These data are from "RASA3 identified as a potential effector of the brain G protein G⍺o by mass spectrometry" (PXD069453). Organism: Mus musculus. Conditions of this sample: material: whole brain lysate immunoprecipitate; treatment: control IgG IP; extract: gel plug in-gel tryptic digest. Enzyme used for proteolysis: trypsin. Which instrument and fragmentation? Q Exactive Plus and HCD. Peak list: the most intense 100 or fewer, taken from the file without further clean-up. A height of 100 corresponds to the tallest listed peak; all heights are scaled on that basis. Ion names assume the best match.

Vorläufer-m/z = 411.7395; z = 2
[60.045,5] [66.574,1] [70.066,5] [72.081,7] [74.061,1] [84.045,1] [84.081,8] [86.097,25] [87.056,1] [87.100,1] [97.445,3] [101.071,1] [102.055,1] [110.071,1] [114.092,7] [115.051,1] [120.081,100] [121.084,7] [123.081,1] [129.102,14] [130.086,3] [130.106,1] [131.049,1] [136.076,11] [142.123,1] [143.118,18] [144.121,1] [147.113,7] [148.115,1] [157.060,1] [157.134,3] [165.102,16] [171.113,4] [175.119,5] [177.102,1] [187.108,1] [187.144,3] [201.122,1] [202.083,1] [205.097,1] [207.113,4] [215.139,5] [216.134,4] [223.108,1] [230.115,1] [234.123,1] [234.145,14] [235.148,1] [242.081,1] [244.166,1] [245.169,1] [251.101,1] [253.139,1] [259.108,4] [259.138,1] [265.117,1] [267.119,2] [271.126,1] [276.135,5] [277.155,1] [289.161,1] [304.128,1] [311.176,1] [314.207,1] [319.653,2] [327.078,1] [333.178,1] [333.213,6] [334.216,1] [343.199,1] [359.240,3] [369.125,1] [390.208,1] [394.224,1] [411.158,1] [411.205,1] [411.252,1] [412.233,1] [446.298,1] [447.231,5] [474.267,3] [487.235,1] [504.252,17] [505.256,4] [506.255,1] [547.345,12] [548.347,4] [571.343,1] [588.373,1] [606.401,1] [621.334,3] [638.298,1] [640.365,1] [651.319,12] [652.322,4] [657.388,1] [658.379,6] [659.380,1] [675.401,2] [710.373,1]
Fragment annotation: {"147.113": "y1", "234.145": "y2", "333.213": "y3", "446.298": "y4", "547.345": "y5", "675.401": "y6", "276.135": "b2", "129.102": "y1-H2O", "130.086": "y1-NH3", "216.134": "y2-H2O", "215.139": "y4-NH3++", "657.388": "y6-H2O", "658.379": "y6-NH3", "259.108": "b2-NH3", "187.108": "VS internal", "230.115": "QT internal", "314.207": "TLV internal", "343.199": "QTL internal", "60.045": "S immonium", "72.081": "V immonium", "74.061": "T immonium", "84.045": "Q-NH3 immonium", "84.081": "K-NH3 immonium", "86.097": "L/I immonium", "101.071": "Q immonium", "120.081": "F immonium", "87.100": "L/I immonium isotope", "121.084": "F immonium isotope", "130.106": "y1-H2O isotope", "148.115": "y1 isotope", "235.148": "y2 isotope", "334.216": "y3 isotope", "548.347": "y5 isotope", "659.380": "y6-NH3 isotope"}
ID: FQTLVSK
ID confidence: 99%
PTMs: none
Formula: C38H63N9O11
Mass error: -0.3 ppm
Matched intensity: 59%
Source protein: Cryptochrome-1 (Cry1, P97784)
Location: 153-159
Species: Mus musculus
Precursor neutral mass: 821.464 Da